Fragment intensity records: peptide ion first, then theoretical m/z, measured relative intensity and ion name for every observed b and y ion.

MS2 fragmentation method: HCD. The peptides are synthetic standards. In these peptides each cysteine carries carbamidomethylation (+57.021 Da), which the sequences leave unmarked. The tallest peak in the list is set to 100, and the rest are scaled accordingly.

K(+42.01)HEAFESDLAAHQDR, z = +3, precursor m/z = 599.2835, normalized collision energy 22
175.1190 10 y1
278.1353 17 y4++
308.1717 51 b2
313.6539 6 y5++
349.1725 18 y6++
405.7145 49 y7++
418.2045 7 y3
437.2143 9 b3
493.7143 27 b8++
506.7440 19 y9++
550.2563 26 b9++
555.2634 39 y4
571.2653 10 y10++
585.7749 26 b10++
621.2935 8 b11++
626.3005 40 y5
644.7994 7 y11++
680.3180 38 y12++
689.8229 19 b12++
697.3376 39 y6
744.8393 100 y13++
784.3624 8 b6
811.3657 25 b14++
813.3688 20 y14++
986.4214 60 b8

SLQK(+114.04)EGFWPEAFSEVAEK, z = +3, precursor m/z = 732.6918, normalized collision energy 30
147.1128 15 y1
201.1234 21 b2
276.1554 7 y2
329.1819 9 b3
347.1925 14 y3
446.2609 11 y4
545.7695 7 b8++
553.7719 100 y10++
571.3198 5 b4
575.3035 7 y5
594.2958 3 b9++
646.8115 12 y11++
662.3356 24 y6
700.3624 9 b5
757.3839 5 b6
809.4039 37 y7
880.4411 57 y8
904.4523 26 b7
925.4414 3 b15++
934.4467 4 y15++
998.4760 5 y16++
1009.4836 26 y9
1090.5316 18 b8
1106.5364 91 y10
1292.6157 5 y11

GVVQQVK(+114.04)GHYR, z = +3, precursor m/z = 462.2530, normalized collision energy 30
157.0972 48 b2
175.1190 30 y1
238.1242 2 y3++
256.1656 13 b3
266.6350 3 y4++
338.1823 28 y2
387.7039 29 y5++
437.2381 35 y6++
475.2412 16 y3
501.2674 30 y7++
532.2626 88 y4
565.2967 37 y8++
605.8200 3 b10++
614.8309 100 y9++
774.4006 51 y5
873.4689 38 y6
1001.5275 37 y7

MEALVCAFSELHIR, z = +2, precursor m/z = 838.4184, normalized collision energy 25
175.1190 13 y1
261.0904 8 b2
332.1275 48 b3
425.2619 9 y3
445.2115 32 b4
538.3460 8 y4
544.2800 7 b5
566.7820 9 y9++
616.3162 7 y10++
672.8583 10 y11++
708.3768 33 y12++
754.4206 27 y6
901.4890 36 y7
972.5261 30 y8
1132.5568 100 y9
1231.6252 61 y10

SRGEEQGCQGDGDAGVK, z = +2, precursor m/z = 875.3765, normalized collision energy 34
147.1128 67 y1
244.1404 7 b2
246.1812 26 y2
303.2027 48 y3
374.2398 100 y4
430.2045 19 b4
489.2667 7 y5
546.2882 52 y6
559.2471 33 b5
602.7360 7 b11++
661.3151 7 y7
687.3057 30 b6
688.7602 19 b13++
718.3366 19 y8
724.2787 4 b14++
744.3271 19 b7
752.7895 11 b15++
846.3952 4 y9
904.3577 26 b8
1006.4258 4 y10
1032.4164 30 b9
1063.4473 11 y11
1089.4377 11 b10
1204.4647 74 b11
1261.4862 7 b12
1376.5132 93 b13
1447.5503 15 b14
1504.5718 41 b15
1506.6125 4 y15
1603.6401 15 b16

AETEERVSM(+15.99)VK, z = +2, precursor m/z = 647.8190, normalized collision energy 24
147.1128 32 y1
201.0870 14 b2
246.1812 18 y2
431.1772 9 b4
432.7340 18 y7++
480.2487 5 y4
525.2321 18 b9++
547.7792 100 y9++
574.7662 9 b10++
579.3171 9 y5
612.3005 5 y10++
735.4182 18 y6
815.3893 9 b7
864.4608 14 y7
902.4214 9 b8
1049.4568 27 b9
1094.5510 5 y9
1148.5253 41 b10

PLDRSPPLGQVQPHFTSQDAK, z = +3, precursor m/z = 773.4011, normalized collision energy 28
147.1128 21 y1
211.1441 9 b2
218.1499 48 y2
333.1768 7 y3
382.2085 8 b7++
438.7505 5 b8++
467.2249 11 y8++
482.2722 4 b4
515.7513 49 y9++
531.2905 65 b10++
548.2675 7 y5
569.3042 10 b5
580.8248 19 b11++
629.3148 7 y11++
644.8541 23 b12++
649.3151 16 y6
666.3569 4 b6
761.9099 12 b14++
796.3835 27 y7
835.4441 11 b15++
875.4496 9 y16++
876.4938 18 b8
885.9680 8 b16++
929.4839 5 b17++
993.5132 10 b18++
1030.4952 100 y9
1051.0267 62 b19++
1054.5297 4 y19++
1061.5739 33 b10
1086.5453 15 b20++
1158.5538 9 y10
1160.6422 22 b11
1257.6222 6 y11
1288.7008 41 b12
1442.7023 4 y13